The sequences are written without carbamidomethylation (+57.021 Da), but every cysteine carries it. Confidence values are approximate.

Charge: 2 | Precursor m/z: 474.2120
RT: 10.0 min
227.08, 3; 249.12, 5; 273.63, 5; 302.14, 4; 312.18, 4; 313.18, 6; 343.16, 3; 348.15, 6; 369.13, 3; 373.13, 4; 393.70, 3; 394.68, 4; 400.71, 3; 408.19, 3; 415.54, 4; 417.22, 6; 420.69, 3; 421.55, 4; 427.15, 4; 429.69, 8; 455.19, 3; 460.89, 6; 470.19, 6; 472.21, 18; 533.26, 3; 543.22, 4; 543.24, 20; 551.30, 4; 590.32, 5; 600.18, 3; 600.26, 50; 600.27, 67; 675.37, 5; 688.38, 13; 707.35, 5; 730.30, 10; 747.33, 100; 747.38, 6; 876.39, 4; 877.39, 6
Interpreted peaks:
ion	m/z
y2 +HR	312.18
y3 +C	472.21
y4 +A	543.24
y5 +G	600.27
y6 +F	747.33
y7 +E	876.39
b3 +AEF	348.15
y3-NH3	455.19
y6-NH3	730.30
y7-H2O 2+	429.69
Interpretation: AEFGACHR
Est. probability: 0.99
Modified residues: only the fixed ones
Chemical formula: C39H58N14O12S
Matched intensity: 56%
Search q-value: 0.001
From protein: Threonine--tRNA ligase (thrS, B8GZS7)
Species: Caulobacter vibrioides
Specificity: one end was not made by the enzyme

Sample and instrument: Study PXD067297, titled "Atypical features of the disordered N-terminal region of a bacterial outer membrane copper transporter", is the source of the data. The sample was obtained from Caulobacter vibrioides NA1000. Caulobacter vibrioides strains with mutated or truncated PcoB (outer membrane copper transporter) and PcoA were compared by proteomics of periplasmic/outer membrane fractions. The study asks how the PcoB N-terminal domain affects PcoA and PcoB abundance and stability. The proteins were cleaved with trypsin. Instrument: timsTOF Pro.